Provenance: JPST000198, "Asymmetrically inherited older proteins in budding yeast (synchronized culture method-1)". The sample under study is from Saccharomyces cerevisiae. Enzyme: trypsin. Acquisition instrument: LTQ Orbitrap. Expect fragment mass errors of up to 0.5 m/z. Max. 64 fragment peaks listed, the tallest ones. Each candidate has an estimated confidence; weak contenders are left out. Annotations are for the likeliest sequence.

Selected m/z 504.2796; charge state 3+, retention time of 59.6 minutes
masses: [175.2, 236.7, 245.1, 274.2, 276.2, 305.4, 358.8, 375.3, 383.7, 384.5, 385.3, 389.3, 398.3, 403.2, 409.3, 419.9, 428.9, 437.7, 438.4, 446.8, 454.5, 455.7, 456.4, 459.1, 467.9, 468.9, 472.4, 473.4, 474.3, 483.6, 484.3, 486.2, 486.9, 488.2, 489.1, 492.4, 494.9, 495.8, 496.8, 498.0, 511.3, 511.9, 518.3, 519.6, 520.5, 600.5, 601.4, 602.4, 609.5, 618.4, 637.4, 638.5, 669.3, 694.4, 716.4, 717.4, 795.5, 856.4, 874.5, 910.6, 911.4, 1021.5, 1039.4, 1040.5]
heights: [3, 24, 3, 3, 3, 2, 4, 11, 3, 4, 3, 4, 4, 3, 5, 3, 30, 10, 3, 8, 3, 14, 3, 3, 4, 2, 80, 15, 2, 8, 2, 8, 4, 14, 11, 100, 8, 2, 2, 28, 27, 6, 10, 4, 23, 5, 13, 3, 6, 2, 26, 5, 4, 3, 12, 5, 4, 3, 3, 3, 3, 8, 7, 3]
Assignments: 175.2: y1+, 276.2: y2+, 375.3: y3+, 455.7: b8++, 472.4: y4-NH3+, 473.4: y4-NH3+ isotope, 511.9: b9++, 618.4: b11++
First choice: NTEPKIPEINVTR [85%]
Precursor mass error: +1.2 ppm
Cleavages seen: 5 of 12
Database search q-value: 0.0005
Source protein: Paxillin-like protein 1 (PXL1, P36166)
Taxon: Saccharomyces cerevisiae